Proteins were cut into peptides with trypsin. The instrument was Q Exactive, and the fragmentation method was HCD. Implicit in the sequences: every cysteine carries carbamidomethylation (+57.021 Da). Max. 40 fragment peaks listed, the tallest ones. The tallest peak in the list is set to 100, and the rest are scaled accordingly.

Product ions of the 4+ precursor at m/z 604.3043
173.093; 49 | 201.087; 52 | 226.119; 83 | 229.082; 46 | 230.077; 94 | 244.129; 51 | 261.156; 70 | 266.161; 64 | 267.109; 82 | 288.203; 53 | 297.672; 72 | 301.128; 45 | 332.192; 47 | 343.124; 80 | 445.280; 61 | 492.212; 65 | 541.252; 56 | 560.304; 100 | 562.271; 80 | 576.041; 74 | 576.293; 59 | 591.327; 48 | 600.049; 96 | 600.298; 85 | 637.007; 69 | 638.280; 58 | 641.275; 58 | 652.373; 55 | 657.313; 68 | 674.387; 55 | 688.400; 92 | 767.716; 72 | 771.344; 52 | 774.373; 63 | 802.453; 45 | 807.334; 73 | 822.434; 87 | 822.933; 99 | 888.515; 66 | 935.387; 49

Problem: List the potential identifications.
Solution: [Acetyl]-ADNYHKPDQSTVQSLKDIANK (99%)

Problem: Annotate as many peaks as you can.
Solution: a2 (201.087), b2 (229.082), internal-DN (230.077), y2-NH3 (244.129), y2 (261.156), internal-HK (266.161), internal-YH (301.128), y3 (332.192), b3 (343.124), y4 (445.280), b8++ (492.212), y5 (560.304), y20++++ (576.041), y20++++ 13C (576.293), y16+++ (591.327), precursor-NH3++++ (600.049), precursor-NH3++++ 13C (600.298), y17+++ (637.007), b11-H2O++ (641.275), y12++ (652.373), b17+++ (657.313), y6 (688.400), y20+++ (767.716), b6 (771.344), y15++ (822.434), y15++ 13C (822.933), y8 (888.515)